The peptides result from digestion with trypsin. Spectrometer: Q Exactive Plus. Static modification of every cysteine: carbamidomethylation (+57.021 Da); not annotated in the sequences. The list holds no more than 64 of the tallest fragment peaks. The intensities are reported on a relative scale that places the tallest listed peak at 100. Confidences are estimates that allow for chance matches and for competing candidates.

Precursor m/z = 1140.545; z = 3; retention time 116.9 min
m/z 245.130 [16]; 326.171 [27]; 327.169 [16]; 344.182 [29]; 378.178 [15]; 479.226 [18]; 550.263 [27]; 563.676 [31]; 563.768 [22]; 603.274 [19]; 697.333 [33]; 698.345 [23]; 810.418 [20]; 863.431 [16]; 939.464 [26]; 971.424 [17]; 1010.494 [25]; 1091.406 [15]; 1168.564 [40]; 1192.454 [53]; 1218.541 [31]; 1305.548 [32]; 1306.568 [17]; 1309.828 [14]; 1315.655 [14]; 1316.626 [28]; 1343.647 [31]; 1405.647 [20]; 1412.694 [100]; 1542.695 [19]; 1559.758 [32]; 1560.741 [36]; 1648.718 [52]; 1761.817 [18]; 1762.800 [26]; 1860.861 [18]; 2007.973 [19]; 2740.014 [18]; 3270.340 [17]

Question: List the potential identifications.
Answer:
  ETLITSCHFESVEDIVFPFGTAELFATCAK (0.99)

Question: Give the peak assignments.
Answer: 245.130 (internal FP) | 326.171 (b3-H2O) | 344.182 (b3) | 378.178 (y3) | 479.226 (y4) | 550.263 (y5) | 603.274 (internal PFGTAE) | 697.333 (y6) | 698.345 (y13-NH3(2+)) | 810.418 (y7) | 939.464 (y8) | 1010.494 (y9) | 1168.564 (y11) | 1218.541 (b10) | 1315.655 (y12) | 1412.694 (y13) | 1559.758 (y14) | 1648.718 (b14) | 1761.817 (b15) | 1860.861 (b16) | 2007.973 (b17)

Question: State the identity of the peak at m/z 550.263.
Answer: Peak at m/z 550.263, assigned y5: the last 5 residues (ATCAK), charge 1+.

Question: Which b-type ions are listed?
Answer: b3, b10, b14, b15, b16 and b17.

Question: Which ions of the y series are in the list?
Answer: y3, y4, y5, y6, y7, y8, y9, y11, y12, y13 and y14.

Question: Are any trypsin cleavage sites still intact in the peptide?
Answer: None.